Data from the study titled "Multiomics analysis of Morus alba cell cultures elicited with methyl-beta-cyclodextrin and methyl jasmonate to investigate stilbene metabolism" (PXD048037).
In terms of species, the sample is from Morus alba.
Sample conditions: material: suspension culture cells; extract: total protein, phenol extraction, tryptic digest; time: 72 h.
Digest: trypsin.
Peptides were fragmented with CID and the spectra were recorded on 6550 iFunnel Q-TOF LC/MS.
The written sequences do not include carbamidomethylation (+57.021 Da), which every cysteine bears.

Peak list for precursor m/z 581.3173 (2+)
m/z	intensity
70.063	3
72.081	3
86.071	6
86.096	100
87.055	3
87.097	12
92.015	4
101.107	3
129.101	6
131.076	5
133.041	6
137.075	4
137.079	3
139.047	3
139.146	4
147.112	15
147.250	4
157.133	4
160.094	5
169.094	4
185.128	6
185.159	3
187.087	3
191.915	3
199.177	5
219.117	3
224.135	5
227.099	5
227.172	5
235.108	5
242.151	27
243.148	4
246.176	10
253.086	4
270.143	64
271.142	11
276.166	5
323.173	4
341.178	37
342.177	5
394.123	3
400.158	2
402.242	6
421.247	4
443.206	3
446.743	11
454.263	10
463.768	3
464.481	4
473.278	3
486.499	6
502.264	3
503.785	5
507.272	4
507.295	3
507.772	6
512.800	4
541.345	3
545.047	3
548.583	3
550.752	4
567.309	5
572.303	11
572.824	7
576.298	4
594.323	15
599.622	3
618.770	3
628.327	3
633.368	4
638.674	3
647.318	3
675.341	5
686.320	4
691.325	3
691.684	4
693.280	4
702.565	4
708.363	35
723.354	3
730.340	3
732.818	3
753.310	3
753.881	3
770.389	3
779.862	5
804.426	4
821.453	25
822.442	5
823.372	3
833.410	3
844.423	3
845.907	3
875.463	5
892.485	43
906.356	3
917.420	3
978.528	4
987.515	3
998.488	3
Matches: {"[Formyl]-AGIALNSNFVK": 0.85}
PTMs: formylation on the N-terminus
Formula: C52H84N14O16
Theoretical neutral mass: 1160.6190 Da
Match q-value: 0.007
From protein: Glyceraldehyde-3-phosphate dehydrogenase (L484_006727, W9RTC6)
Position in protein: 304-314
Order taken from the database: A1-I3, N8-F9
Marked peaks:
imm V: 72.081
imm L/I: 86.096
imm N: 87.055
imm K: 101.107
y1-H2O: 129.101
b2-H2O: 139.047
y1: 147.112
int IA-CO: 157.133
int IA: 185.128
a3: 242.151
y2: 246.176
b3: 270.143
b4-H2O: 323.173
b4: 341.178
y8 2+: 446.743
b5: 454.263
y4: 507.295
parent-H2O 2+: 572.303
y5: 594.323
y6-NH3: 691.325
y6: 708.363
y7-NH3: 804.426
y7: 821.453
y8-NH3: 875.463
y8: 892.485
b10-NH3: 998.488